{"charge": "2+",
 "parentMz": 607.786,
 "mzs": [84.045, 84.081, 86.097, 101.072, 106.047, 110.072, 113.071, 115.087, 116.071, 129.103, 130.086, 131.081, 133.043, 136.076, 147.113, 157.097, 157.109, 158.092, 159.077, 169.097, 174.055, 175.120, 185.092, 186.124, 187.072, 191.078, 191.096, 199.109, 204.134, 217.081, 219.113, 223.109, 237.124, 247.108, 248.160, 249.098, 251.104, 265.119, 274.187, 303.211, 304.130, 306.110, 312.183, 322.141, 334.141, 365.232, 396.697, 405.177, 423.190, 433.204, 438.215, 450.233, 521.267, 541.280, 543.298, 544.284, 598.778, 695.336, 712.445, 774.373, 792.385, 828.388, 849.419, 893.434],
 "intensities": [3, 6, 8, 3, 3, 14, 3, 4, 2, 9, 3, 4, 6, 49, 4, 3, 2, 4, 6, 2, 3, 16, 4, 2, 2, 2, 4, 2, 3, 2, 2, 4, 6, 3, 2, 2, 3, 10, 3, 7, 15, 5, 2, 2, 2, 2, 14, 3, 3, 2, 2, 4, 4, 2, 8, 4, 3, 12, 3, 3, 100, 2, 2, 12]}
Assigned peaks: 131.081 -> a2, 136.076 -> imm. Y, 157.097 -> int. PS-28, 157.109 -> y1-18, 158.092 -> y1-17, 159.077 -> b2, 175.120 -> y1, 185.092 -> int. PS, 199.109 -> int. TP, 223.109 -> int. SY-28, 237.124 -> int. YT-28, 247.108 -> int. YT-18, 251.104 -> int. SY, 265.119 -> int. YT, 304.130 -> b3-18, 322.141 -> b3, 396.697 -> y8^2, 405.177 -> b4-18, 423.190 -> b4, 433.204 -> y4-17, 438.215 -> y9-18^2, 450.233 -> y4, 521.267 -> y5, 598.778 -> precursor-18^2, 695.336 -> y7, 774.373 -> y8-18, 792.385 -> y8, 893.434 -> y9
Rank 1: ASYTPSSASTSR 0.99
Molecular formula: C49H79N15O21; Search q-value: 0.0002; From protein: Methionine synthase (metH, A0ABY3Z9Q1); Position in protein: 2-13

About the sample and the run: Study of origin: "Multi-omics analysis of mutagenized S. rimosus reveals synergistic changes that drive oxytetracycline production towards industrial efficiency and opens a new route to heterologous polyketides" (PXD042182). Taxonomy: Streptomyces rimosus subsp. rimosus. The digesting enzyme was trypsin. Analysis was carried out on Q Exactive HF. Fragments with a clear isotope pattern were recalculated as singly charged ions.